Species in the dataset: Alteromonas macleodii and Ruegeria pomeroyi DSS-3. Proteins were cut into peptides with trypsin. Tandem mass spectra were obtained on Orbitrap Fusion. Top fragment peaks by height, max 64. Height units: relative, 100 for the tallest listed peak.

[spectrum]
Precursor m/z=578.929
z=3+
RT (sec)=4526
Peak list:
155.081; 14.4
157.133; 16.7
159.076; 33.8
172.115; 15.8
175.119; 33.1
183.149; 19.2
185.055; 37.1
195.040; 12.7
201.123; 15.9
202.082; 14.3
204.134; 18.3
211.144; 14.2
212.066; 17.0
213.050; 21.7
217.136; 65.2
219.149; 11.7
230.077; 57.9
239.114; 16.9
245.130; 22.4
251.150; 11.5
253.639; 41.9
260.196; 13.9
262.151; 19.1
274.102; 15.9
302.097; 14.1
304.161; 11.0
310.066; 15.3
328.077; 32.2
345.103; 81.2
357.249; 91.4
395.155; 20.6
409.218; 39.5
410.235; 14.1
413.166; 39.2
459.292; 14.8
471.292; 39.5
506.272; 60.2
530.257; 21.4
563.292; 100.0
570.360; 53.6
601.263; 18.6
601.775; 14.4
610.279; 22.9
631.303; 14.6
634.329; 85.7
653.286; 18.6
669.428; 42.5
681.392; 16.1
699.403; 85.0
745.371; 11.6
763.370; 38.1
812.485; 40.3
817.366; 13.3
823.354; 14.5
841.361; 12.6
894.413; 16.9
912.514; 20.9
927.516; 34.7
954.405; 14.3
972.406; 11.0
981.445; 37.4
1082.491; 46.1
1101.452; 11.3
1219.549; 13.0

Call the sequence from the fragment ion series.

Taking the precursor at m/z 578.929 with its charge of 3+, we get a neutral mass of 1733.765 Da.

With water plus a proton (19.018) as the starting point, the y ladder from the C-terminus reads:
y1 175.119: +156.101 = R
y2 262.151: +87.032 = S
y3 409.218: +147.067 = F
y4 506.272: +97.054 = P
y5 563.292: +57.020 = G
y6 634.329: +71.037 = A
y7 763.370: +129.041 = E
y8 894.413: +131.043 = M
y9 981.445: +87.032 = S
y10 1082.491: +101.046 = T
y11 1219.549: +137.058 = H
Final y -> MH+: 515.22 = an unassigned stretch

The b series is read from the N-terminus and starts from a proton (1.007):
b2 159.076: +158.069 = a gap (could be A + S, or G + T, in either order)
b3 274.102: +115.026 = D
b ion 653.286: +379.184 = an unassigned stretch
b ion 841.361: +188.075 = a gap (could be G + M, or S + T, in either order)
b ion 972.406: +131.045 = M
b ion 1101.452: +129.046 = E

Joining the ladders at b 274.102 and y 1219.549: 242.13 = a gap (could be E + L/I, or K + N, in either order)

Putting the steps together: [158.069]D[242.13]HTSMEAGPFSR. This is not a full sequence.

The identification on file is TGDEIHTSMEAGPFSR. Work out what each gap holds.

- TG: calculated 158.069, observed 158.069
- EI: calculated 242.127, observed 242.13
Calculated mass 1733.768 Da; observed 1733.765 Da.

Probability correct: 0.99
Labelled peaks:
155.08,internal GP
159.08,b2
175.12,y1
239.11,internal HT
245.13,internal PF
251.15,internal IH
253.64,y4 2+
262.15,y2
274.10,b3
302.10,internal GDE
409.22,y3
506.27,y4
563.29,y5
610.28,y11 2+
634.33,y6
653.29,b6
763.37,y7
817.37,y15 2+
823.35,b8-H2O
841.36,b8
894.41,y8
954.41,b9-H2O
972.41,b9
981.45,y9
1082.49,y10
1101.45,b10
1219.55,y11
Probably co-isolated: DNDLEVNPLK [z=2] - b2 230.08, y2 260.20, b3 345.10, y3 357.25, y4 471.29, y5 570.36, y6 699.40, y7 812.49, y8 927.52